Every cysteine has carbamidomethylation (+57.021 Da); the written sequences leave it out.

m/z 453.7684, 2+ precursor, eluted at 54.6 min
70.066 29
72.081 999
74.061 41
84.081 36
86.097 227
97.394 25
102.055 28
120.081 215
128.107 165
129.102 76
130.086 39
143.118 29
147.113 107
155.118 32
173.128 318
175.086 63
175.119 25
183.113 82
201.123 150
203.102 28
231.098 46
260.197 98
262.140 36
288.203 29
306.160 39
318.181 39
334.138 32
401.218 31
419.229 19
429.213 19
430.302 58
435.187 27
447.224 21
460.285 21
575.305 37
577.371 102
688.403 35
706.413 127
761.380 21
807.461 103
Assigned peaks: 147.113 -> y1+; 260.197 -> y2+; 430.302 -> y4+; 577.371 -> y5+; 706.413 -> y6+; 807.461 -> y7+; 201.123 -> b2+; 129.102 -> y1-H2O+; 130.086 -> y1-NH3+; 688.403 -> y6-H2O+; 183.113 -> b2-H2O+; 173.128 -> a2+; 203.102 -> internal-TE-CO; 231.098 -> internal-TE; 318.181 -> internal-FGI; 334.138 -> internal-EFG; 435.187 -> internal-TEFG; 447.224 -> internal-EFGI; 72.081 -> immonium V; 74.061 -> immonium T; 84.081 -> immonium K-NH3; 86.097 -> immonium L/I; 102.055 -> immonium E; 120.081 -> immonium F
Putative IDs:
1. VTEFGILK - 0.99
Elemental formula: C43H71N9O12 | Error: +0.0 ppm | Intensity explained: 83% | Cleavages seen: 6 of 7 | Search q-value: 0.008 | Species: Porites lobata

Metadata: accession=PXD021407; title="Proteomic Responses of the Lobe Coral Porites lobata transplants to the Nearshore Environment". Source organism: Porites lobata. Reciprocal transplant experiment with lobe coral colonies from a polluted nearshore site and a less polluted offshore site, testing whether the populations are locally adapted. Fragments of three colonies per population were back- or cross-transplanted for 30 days (4 origin-by-site treatments) and the coral host proteome was compared. Experimental condition: material: coral fragment; extract: host S9 post-mitochondrial protein fraction, tryptic digest. The digestion used trypsin. The spectra come from Q Exactive, and fragmentation was by HCD.